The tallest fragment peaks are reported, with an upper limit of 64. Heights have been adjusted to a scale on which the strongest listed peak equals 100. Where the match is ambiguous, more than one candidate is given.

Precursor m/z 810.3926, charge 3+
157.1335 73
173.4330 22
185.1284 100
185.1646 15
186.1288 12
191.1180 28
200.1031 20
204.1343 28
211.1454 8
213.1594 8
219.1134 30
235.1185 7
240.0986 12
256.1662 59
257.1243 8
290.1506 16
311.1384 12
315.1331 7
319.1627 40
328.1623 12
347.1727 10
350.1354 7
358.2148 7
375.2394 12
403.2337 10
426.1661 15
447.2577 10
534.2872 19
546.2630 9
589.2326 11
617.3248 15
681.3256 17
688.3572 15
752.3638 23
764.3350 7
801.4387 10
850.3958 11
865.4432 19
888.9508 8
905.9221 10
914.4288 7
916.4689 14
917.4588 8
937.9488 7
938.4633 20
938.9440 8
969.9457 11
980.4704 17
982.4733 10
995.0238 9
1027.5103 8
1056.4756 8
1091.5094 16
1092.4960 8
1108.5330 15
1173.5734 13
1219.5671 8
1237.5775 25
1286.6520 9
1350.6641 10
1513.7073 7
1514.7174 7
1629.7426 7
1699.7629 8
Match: ALAFAQQADYLEQDLAM[+15.9949]SKDGK (99%)
Theoretical neutral mass: 2428.1580 Da
Precursor error: -0.9 ppm
Share of listed intensity explained: 74%
Bond coverage: 18 of 21
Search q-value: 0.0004
Protein: glycerophosphodiester phosphodiesterase (glpQ, D5REY0)
Location: 46-67
Species: Fusobacterium nucleatum
Measured neutral mass: 2428.156 Da
Labelled peaks: 157.1335 a2, 185.1284 b2, 191.1180 internal-AF-CO, 200.1031 internal-AQ, 204.1343 y2, 219.1134 internal-AF, 256.1662 b3, 257.1243 internal-QQ, 290.1506 internal-AFA, 315.1331 internal-QAD, 319.1627 y3, 328.1623 internal-AQQ, 347.1727 internal-FAQ, 350.1354 internal-ADY, 375.2394 a4, 403.2337 b4, 447.2577 y4, 534.2872 y5, 546.2630 y10-NH3++, 617.3248 y6-CH4SO, 681.3256 y6, 752.3638 y7, 801.4387 b8, 850.3958 y15++, 865.4432 y8, 905.9221 y16-NH3++, 914.4288 y16++, 916.4689 b9, 969.9457 y17-NH3++, 980.4704 y9, 1091.5094 y10-NH3, 1108.5330 y10, 1173.5734 y11-CH4SO, 1219.5671 y11-H2O, 1237.5775 y11, 1350.6641 y12, 1513.7073 y13, 1514.7174 y13 13C, 1699.7629 y15

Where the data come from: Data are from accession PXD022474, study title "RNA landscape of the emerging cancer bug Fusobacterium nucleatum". The analysed material came from Fusobacterium nucleatum subsp. nucleatum ATCC 23726. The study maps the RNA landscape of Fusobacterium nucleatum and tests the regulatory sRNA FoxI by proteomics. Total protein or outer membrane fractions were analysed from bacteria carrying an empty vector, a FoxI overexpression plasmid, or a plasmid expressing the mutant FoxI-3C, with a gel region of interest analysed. Proteins alkylated, acetone precipitated and trypsin digested; peptides desalted and analysed by nano LC-MS/MS on an Orbitrap Fusion with PicoView ion source. Sample details: strain: ATCC 23726. Proteins were proteolysed with trypsin. Acquired on Orbitrap Fusion with HCD.